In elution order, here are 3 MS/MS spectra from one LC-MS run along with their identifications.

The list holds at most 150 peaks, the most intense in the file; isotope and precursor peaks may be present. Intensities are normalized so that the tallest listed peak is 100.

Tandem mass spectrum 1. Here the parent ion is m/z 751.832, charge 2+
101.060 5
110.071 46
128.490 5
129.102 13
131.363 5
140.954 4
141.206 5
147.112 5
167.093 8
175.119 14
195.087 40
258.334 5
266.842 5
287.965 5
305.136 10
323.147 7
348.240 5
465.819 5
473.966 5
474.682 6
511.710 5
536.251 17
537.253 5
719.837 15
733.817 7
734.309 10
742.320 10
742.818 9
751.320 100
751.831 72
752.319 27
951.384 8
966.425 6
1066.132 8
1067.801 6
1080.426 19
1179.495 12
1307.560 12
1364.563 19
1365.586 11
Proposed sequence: HGQVENWDTMER via the M+1 peak
Assignment confidence: 99%
Share of listed intensity explained: 59%
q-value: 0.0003
Measured neutral mass: 1501.649 Da (M+1 peak)
Annotated peaks: 175.119 is y1; 536.251 is y4; 951.384 is y7; 1080.426 is y8; 1179.495 is y9; 1307.560 is y10; 1364.563 is y11; 195.087 is b2; 323.147 is b3; 966.425 is b8; 305.136 is b3-H2O; 167.093 is a2; 742.320 is parent-H2O^2+; 751.320 is parent^2+; 110.071 is H immonium; 537.253 is y4 iso1; 742.818 is parent-H2O^2+ iso1

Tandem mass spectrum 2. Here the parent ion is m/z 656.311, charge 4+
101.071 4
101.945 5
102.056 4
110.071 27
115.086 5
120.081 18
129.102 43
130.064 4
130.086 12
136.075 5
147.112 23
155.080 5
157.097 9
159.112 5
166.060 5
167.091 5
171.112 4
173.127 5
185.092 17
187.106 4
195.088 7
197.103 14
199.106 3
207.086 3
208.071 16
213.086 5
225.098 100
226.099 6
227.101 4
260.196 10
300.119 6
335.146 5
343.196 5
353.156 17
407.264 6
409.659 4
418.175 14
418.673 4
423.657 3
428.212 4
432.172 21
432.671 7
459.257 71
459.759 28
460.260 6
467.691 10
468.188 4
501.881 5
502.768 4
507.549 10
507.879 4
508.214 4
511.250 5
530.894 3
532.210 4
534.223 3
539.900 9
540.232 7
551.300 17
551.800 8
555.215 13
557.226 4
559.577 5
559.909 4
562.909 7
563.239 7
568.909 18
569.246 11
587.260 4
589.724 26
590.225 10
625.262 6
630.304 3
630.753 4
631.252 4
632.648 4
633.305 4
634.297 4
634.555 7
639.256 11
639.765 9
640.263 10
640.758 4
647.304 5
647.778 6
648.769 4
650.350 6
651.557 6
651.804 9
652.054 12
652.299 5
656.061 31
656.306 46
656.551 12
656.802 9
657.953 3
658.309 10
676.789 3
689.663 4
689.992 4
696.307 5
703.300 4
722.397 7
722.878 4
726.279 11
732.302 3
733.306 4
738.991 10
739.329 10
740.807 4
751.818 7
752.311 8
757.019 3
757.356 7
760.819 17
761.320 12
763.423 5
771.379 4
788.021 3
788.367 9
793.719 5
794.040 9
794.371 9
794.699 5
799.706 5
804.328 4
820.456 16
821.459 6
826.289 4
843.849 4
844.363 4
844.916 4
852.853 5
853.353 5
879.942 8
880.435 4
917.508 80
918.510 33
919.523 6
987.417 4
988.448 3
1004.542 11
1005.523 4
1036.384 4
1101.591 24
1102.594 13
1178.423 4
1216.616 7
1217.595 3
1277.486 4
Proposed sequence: SHQSN[+0.9840]GNHAEDVKDPSPGLNEFLK via the M+1 peak
Assignment confidence: 90%
Share of listed intensity explained: 76%
From protein: Thioredoxin domain-containing protein (AXG93_17s1020, A0A176VHX6)
Species: Marchantia polymorpha
Measured neutral mass: 2621.215 Da (M+1 peak)
Annotated peaks: 147.112 is y1; 260.196 is y2; 407.264 is y3; 650.350 is y5; 820.456 is y7; 917.508 is y8; 459.257 is y8^2+; 1004.542 is y9; 502.768 is y9^2+; 1101.591 is y10; 551.300 is y10^2+; 1216.616 is y11; 722.397 is y13^2+; 879.942 is y16^2+; 632.648 is y17^3+; 757.019 is y21^3+; 799.706 is y22^3+; 634.297 is y23^4+; 225.098 is b2; 353.156 is b3; 555.215 is b5; 726.279 is b7; 432.172 is b8^2+; 467.691 is b9^2+; 532.210 is b10^2+; 589.724 is b11^2+; 639.256 is b12^2+; 703.300 is b13^2+; 760.819 is b14^2+; 507.549 is b14^3+; 539.900 is b15^3+; 852.853 is b16^2+; 568.909 is b16^3+; 738.991 is b21^3+; 788.021 is b22^3+; 129.102 is y1-H2O; 130.086 is y1-NH3; 207.086 is b2-H2O; 335.146 is b3-H2O; 423.657 is b8-NH3^2+; 630.753 is b12-NH3^2+; 751.818 is b14-H2O^2+; 752.311 is b14-NH3^2+; 843.849 is b16-H2O^2+; 197.103 is a2; 651.557 is parent-H2O^4+; 651.804 is parent-NH3^4+; 656.061 is parent^4+; 155.080 is internal PG; 157.097 is internal PS-CO; 171.112 is internal GL; 185.092 is internal PS; 213.086 is internal DP; 300.119 is internal DPS; 343.196 is internal DVK; 428.212 is internal KDPS; 511.250 is internal PGLNE; 101.071 is Q immonium; 102.056 is E immonium; 110.071 is H immonium; 120.081 is F immonium; 226.099 is b2 iso1; 432.671 is b8^2+ iso1; 459.759 is y8^2+ iso1; 460.260 is y8^2+ iso2; 507.879 is b14^3+ iso1; 508.214 is b14^3+ iso2; 540.232 is b15^3+ iso1; 551.800 is y10^2+ iso1; 569.246 is b16^3+ iso1; 590.225 is b11^2+ iso1; 631.252 is b12-NH3^2+ iso1; 652.054 is parent-NH3^4+ iso1; 656.306 is parent^4+ iso1; 656.551 is parent^4+ iso2; 656.802 is parent^4+ iso3; 739.329 is b21^3+ iso1; 757.356 is y21^3+ iso1; 761.320 is b14^2+ iso1; 821.459 is y7 iso1; 853.353 is b16^2+ iso1; 918.510 is y8 iso1; 1102.594 is y10 iso1

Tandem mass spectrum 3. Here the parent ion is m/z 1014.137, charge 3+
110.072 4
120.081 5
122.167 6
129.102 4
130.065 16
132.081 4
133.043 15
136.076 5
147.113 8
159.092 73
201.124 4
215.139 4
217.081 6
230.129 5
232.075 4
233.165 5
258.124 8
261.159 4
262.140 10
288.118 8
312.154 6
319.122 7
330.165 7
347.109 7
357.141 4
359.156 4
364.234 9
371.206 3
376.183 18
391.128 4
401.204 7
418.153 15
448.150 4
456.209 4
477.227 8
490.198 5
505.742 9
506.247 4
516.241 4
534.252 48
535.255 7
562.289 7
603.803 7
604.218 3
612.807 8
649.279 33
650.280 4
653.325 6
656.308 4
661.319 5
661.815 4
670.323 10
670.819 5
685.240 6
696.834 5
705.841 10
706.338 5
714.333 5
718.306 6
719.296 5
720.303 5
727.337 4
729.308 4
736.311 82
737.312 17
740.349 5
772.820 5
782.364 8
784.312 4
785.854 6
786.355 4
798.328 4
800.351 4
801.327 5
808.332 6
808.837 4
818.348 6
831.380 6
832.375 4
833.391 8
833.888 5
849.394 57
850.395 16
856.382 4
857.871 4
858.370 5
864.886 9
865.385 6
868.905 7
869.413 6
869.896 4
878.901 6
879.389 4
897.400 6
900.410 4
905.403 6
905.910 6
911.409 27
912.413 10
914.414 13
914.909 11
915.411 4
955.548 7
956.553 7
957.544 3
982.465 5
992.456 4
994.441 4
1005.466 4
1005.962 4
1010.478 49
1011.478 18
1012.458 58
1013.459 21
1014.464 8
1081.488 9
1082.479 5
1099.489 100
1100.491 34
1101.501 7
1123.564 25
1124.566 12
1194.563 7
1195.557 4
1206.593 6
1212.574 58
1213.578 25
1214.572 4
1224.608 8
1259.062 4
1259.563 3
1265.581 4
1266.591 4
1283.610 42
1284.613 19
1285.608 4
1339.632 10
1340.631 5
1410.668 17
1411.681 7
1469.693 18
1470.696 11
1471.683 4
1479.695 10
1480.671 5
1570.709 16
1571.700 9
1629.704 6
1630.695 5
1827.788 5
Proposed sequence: LIHSSDEEVLTDAC[+57.0215]WALSYLSDGTNDK via the M+1 peak
Assignment confidence: 99%
Share of listed intensity explained: 81%
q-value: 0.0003
From protein: Importin subunit alpha (AXG93_154s1720, A0A176VIB3)
Species: Marchantia polymorpha
Measured neutral mass: 3039.389 Da (M+1 peak)
Annotated peaks: 147.113 is y1; 262.140 is y2; 376.183 is y3; 477.227 is y4; 534.252 is y5; 649.279 is y6; 736.311 is y7; 849.394 is y8; 1012.458 is y9; 1099.489 is y10; 1212.574 is y11; 1283.610 is y12; 1469.693 is y13; 364.234 is b3; 653.325 is b6; 782.364 is b7; 911.409 is b8; 456.209 is b8^2+; 1010.478 is b9; 505.742 is b9^2+; 1123.564 is b10; 562.289 is b10^2+; 1224.608 is b11; 612.807 is b11^2+; 1339.632 is b12; 670.323 is b12^2+; 1410.668 is b13; 705.841 is b13^2+; 1570.709 is b14; 785.854 is b14^2+; 878.901 is b15^2+; 914.414 is b16^2+; 129.102 is y1-H2O; 359.156 is y3-NH3; 516.241 is y5-H2O; 718.306 is y7-H2O; 831.380 is y8-H2O; 994.441 is y9-H2O; 1081.488 is y10-H2O; 1194.563 is y11-H2O; 1206.593 is b11-H2O; 603.803 is b11-H2O^2+; 661.319 is b12-H2O^2+; 696.834 is b13-H2O^2+; 869.896 is b15-H2O^2+; 905.403 is b16-H2O^2+; 1005.466 is b18-H2O^2+; 201.124 is internal LS; 215.139 is internal LT; 217.081 is internal TD; 230.129 is internal WA-CO; 232.075 is internal AC[+57.0215]; 258.124 is internal WA; 288.118 is internal TDA; 312.154 is internal LTD-H2O; 330.165 is internal LTD; 371.206 is internal WAL; 401.204 is internal LTDA; 418.153 is internal AC[+57.0215]W; 448.150 is internal TDAC[+57.0215]; 110.072 is H immonium; 133.043 is C(cam) immonium; 136.076 is Y immonium; 159.092 is W immonium; 506.247 is b9^2+ iso1; 535.255 is y5 iso1; 650.280 is y6 iso1; 670.819 is b12^2+ iso1; 706.338 is b13^2+ iso1; 737.312 is y7 iso1; 786.355 is b14^2+ iso1; 850.395 is y8 iso1; 905.910 is b16-H2O^2+ iso1; 912.413 is b8 iso1; 914.909 is b16^2+ iso1; 915.411 is b16^2+ iso2; 1005.962 is b18-H2O^2+ iso1; 1011.478 is b9 iso1; 1013.459 is y9 iso1; 1014.464 is y9 iso2; 1100.491 is y10 iso1; 1101.501 is y10 iso2; 1124.566 is b10 iso1; 1195.557 is y11-H2O iso1; 1213.578 is y11 iso1; 1214.572 is y11 iso2; 1284.613 is y12 iso1; 1285.608 is y12 iso2; 1340.631 is b12 iso1; 1411.681 is b13 iso1; 1470.696 is y13 iso1; 1571.700 is b14 iso1

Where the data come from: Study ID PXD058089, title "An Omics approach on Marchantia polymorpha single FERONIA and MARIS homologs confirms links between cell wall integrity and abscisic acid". The sample was taken from Marchantia polymorpha. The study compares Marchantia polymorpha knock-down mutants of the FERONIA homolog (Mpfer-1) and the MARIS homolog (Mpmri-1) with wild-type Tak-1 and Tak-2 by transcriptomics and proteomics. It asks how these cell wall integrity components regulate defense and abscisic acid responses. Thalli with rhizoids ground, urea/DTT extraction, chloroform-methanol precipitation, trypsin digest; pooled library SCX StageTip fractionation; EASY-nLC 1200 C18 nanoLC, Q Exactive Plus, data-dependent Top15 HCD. Recorded for this sample: run type: fraction series; material: thallus with rhizoids; pooled conditions: Tak-1, Tak-2, Mpfer-1, Mpmri-1; extract: strong cation exchange fractionation; fraction: SCX fraction 8. Protease used: trypsin. Run on Q Exactive Plus, fragmented with HCD.